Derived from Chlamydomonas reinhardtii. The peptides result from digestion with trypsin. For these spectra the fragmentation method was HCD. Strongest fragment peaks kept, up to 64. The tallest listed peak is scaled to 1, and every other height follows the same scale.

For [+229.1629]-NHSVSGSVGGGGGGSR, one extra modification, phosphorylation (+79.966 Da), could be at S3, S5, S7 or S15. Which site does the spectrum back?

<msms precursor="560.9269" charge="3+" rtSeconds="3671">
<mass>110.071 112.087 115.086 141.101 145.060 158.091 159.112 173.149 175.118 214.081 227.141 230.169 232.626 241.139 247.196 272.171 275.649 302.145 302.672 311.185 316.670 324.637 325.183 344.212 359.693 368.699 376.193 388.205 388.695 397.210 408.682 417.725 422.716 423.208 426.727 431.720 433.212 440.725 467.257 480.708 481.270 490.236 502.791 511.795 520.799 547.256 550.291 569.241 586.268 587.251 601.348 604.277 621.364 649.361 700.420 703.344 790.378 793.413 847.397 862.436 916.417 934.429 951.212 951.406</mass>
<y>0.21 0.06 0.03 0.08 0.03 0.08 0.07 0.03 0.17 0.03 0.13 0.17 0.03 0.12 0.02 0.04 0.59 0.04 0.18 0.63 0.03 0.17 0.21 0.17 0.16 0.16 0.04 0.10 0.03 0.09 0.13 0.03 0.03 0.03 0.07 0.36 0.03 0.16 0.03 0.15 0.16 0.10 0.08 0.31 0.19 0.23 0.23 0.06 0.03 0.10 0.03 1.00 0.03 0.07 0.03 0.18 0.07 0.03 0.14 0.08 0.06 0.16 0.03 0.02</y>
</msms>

With the modification on S3 there is a fit to b3 2+ at 324.637 and y12 at 934.429; with it on S5 there is not. Fits S3, not S7: b3 2+ at 324.637, y11 at 847.397 and y12 at 934.429. The site that agrees with y7 at 547.256, y8 at 604.277 and y9 at 703.344 is S3 and not S15. Site assignment: S3 ([+229.1629]-NHS[+79.9663]VSGSVGGGGGGSR).

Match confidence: 99%
Explained peaks: 110.071: H immonium, 112.087: R-NH3 immonium, 145.060: int(SG), 158.091: y1-NH3, 175.118: y1, 230.169: intact tag, 232.626: b2-NH3 2+, 241.139: b2 2+, 275.649: b3-H3PO4 2+, 302.145: y3-NH3, 324.637: b3 2+, 325.183: b4-H3PO4 2+, 344.212: b1, 368.699: b5-H3PO4 2+, 376.193: y4, 397.210: b6-H3PO4 2+, 408.682: b5-H2O 2+, 433.212: y5, 440.725: b7-H3PO4 2+, 480.708: b7-H2O 2+, 481.270: b2, 490.236: y6, 547.256: y7, 550.291: b3-H3PO4, 586.268: y8-H2O, 587.251: y8-NH3, 604.277: y8, 649.361: b4-H3PO4, 703.344: y9, 790.378: y10, 793.413: b6-H3PO4, 847.397: y11, 916.417: y12-H2O, 934.429: y12